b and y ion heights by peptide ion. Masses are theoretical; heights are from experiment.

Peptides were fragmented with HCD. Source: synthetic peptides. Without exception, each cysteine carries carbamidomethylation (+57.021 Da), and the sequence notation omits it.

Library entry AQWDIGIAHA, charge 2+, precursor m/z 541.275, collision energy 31
200.103 (849) (b2)
227.114 (539) (y2)
298.151 (400) (y3)
386.182 (40) (b3)
411.235 (60) (y4)
441.727 (10) (y8^2)
468.257 (480) (y5)
496.751 (110) (b9^2)
501.209 (50) (b4)
581.341 (380) (y6)
614.293 (10) (b5)
696.367 (420) (y7)
882.447 (999) (y8)

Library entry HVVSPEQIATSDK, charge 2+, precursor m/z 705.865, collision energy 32
147.113 (50) (y1)
237.135 (999) (b2)
262.140 (50) (y2)
325.169 (10) (b6^2)
336.203 (190) (b3)
349.172 (90) (y3)
389.198 (30) (b7^2)
423.235 (110) (b4)
445.740 (20) (b8^2)
450.219 (150) (y4)
494.751 (30) (y9^2)
521.257 (200) (y5)
538.267 (20) (y10^2)
634.341 (80) (y6)
637.335 (10) (y12^2)
649.330 (20) (b6)
762.399 (60) (y7)
777.389 (80) (b7)
890.473 (50) (b8)
961.510 (40) (b9)
988.495 (310) (y9)
1062.558 (20) (b10)
1075.527 (370) (y10)
1149.590 (10) (b11)
1174.595 (869) (y11)
1264.617 (20) (b12)
1273.663 (160) (y12)

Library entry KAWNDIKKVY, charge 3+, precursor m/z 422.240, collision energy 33
182.081 (999) (y1)
200.139 (63) (b2)
281.150 (111) (y2)
325.715 (587) (y5^2)
386.219 (63) (b3)
409.245 (333) (y3)
440.250 (95) (y7^2)
492.785 (63) (b8^2)
500.262 (63) (b4)
533.290 (222) (y8^2)
537.340 (777) (y4)
542.319 (63) (b9^2)
568.809 (238) (y9^2)
615.289 (412) (b5)
650.424 (79) (y5)
728.373 (79) (b6)
765.451 (48) (y6)
856.468 (159) (b7)
879.493 (159) (y7)

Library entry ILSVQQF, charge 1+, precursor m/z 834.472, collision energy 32
166.086 (507) (y1)
227.175 (999) (b2)
294.145 (492) (y2)
314.207 (895) (b3)
413.276 (164) (b4)
422.203 (388) (y3)
521.272 (104) (y4)
541.334 (224) (b5)

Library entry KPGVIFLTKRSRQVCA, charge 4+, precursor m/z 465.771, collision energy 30
226.155 (71) (b2)
250.086 (41) (y2)
283.176 (20) (b3)
369.201 (31) (y9^3)
382.245 (377) (b4)
406.896 (41) (y10^3)
438.727 (20) (y7^2)
455.919 (112) (y11^3)
493.614 (20) (y12^3)
495.329 (377) (b5)
502.775 (92) (y8^2)
537.667 (10) (b14^3)
545.643 (41) (y14^3)
553.298 (856) (y9^2)
577.994 (775) (y15^3)
591.010 (31) (b15^3)
609.840 (999) (y10^2)
642.397 (163) (b6)
683.375 (928) (y11^2)
739.917 (316) (y12^2)
789.451 (112) (y13^2)
817.962 (336) (y14^2)